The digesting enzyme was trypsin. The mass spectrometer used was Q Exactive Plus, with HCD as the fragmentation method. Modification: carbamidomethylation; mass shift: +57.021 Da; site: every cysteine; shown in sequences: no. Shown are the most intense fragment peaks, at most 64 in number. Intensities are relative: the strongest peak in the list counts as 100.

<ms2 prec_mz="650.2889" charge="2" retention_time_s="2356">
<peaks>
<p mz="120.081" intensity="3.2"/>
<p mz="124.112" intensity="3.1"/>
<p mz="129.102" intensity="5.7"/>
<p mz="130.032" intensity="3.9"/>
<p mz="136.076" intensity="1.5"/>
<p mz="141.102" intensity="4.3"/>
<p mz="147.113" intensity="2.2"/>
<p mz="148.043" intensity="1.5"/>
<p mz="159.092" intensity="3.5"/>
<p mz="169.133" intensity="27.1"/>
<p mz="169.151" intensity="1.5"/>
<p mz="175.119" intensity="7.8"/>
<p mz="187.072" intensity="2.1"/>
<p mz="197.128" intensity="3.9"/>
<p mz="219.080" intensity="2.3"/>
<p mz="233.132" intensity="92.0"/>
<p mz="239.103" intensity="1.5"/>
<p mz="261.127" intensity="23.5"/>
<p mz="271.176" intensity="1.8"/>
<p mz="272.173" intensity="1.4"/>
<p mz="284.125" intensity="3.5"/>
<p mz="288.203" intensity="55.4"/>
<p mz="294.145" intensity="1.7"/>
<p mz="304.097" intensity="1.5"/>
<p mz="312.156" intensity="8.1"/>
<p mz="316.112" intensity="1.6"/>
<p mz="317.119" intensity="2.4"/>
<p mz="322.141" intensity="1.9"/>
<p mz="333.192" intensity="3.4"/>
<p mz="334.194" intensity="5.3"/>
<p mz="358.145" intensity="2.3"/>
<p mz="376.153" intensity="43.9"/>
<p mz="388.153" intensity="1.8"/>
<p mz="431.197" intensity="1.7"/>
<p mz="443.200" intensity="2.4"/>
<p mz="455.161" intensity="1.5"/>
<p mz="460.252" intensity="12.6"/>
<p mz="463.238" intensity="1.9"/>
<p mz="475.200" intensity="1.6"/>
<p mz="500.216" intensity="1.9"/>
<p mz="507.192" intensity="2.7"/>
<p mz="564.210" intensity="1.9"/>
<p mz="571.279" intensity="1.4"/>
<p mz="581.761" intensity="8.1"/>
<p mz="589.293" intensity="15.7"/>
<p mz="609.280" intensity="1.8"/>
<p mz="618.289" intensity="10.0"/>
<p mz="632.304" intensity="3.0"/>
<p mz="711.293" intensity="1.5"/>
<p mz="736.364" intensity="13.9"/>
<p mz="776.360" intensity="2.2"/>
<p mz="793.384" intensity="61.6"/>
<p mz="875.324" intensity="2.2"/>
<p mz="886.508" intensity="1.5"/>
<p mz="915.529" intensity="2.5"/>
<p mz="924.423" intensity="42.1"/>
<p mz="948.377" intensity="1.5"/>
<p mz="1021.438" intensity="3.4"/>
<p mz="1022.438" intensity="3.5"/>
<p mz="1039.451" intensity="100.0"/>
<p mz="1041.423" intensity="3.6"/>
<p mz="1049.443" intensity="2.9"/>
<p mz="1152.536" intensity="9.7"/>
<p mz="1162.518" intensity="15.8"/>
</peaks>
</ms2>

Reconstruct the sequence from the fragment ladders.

The precursor appears at m/z 650.2889 with charge 2+; its neutral mass is 1298.563 Da.

y ions: C-terminus first, starting mass water plus a proton (19.018):
y1 175.119: +156.101 = R
y2 288.203: +113.084 = L/I
y4 460.252: +172.049 = tentatively D + G, order unknown
y5 589.293: +129.041 = E
y6 736.364: +147.071 = F
y7 793.384: +57.020 = G
y8 924.423: +131.039 = M
y9 1039.451: +115.028 = D
y10 1152.536: +113.085 = L/I
Whole peptide (MH+) minus the last y ion: 147.03 = M(+15.99)

For the b series, read from the N-terminus and start from a proton (1.007):
b2 261.127: +260.120 = tentatively L/I + M(+15.99), or P + Y, order unknown
b3 376.153: +115.026 = D
b4 507.192: +131.039 = M
b5 564.210: +57.018 = G

The steps fix M[+15.9949]LDMGFE<172.049>LR, where a mass stands for residues that they leave open. Mass does not tell L from I, so L stands for either.

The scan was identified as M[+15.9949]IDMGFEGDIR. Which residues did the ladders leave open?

GD weighs 172.048, for the gap of 172.049.
The whole peptide comes to 1298.564 Da, against 1298.563 measured.

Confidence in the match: 99%
Peak labels:
120.081  imm. F
175.119  y1
187.072  internal EG
197.128  b2-CH4SO
233.132  a2
261.127  b2
271.176  y2-NH3
288.203  y2
304.097  internal DMG
312.156  b3-CH4SO
358.145  b3-H2O
376.153  b3
460.252  y4
500.216  b5-CH4SO
507.192  b4
564.210  b5
571.279  y5-H2O
589.293  y5
618.289  precursor-CH4SO²⁺
736.364  y6
776.360  y7-NH3
793.384  y7
924.423  y8
948.377  b9-CH4SO
1021.438  y9-H2O
1022.438  y9-H2O isotope
1039.451  y9
1152.536  y10